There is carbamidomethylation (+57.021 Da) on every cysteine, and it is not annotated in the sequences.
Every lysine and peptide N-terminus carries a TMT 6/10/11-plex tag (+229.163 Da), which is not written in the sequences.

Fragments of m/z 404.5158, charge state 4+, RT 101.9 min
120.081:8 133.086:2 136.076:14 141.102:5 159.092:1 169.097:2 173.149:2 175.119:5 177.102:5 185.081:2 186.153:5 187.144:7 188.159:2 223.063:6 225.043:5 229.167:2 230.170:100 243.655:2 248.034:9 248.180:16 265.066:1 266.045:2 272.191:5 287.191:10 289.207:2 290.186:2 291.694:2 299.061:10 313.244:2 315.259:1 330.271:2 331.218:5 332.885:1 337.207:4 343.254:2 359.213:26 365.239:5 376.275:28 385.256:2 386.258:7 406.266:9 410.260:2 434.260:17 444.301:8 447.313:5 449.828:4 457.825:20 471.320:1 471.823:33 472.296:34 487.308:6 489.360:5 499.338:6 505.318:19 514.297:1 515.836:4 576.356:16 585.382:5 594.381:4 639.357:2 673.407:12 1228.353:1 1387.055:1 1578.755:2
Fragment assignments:
230.170	cleaved tag
331.218	a1
337.207	y4²⁺
359.213	b1
376.275	y1
444.301	a2
471.823	b4²⁺
472.296	b2
487.308	y2-H2O
505.318	y2
515.836	y5²⁺
576.356	y3
585.382	b3
673.407	y4
First choice: EIIKPAEK - firm
Elemental formula: C66[13C]12H134N13[15N]3O19 | Precursor error: +1.0 ppm | Explained intensity: 56% | Cleavages seen: 7 of 7 | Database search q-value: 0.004 | From protein: Periostin (POSTN, Q15063) | Position in protein: 490-497 | Stretches of unproven order: none

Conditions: Sample species: Homo sapiens. The sample: material: lung tissue; clinical group: never-smoker lung adenocarcinoma without EGFR or ALK alteration; extract: tryptic peptides, high-pH reversed-phase fraction, global proteome; fraction: 6. The protein sample was treated with trypsin for digestion. Mass spectrometer: Q Exactive. Fragmentation method: HCD.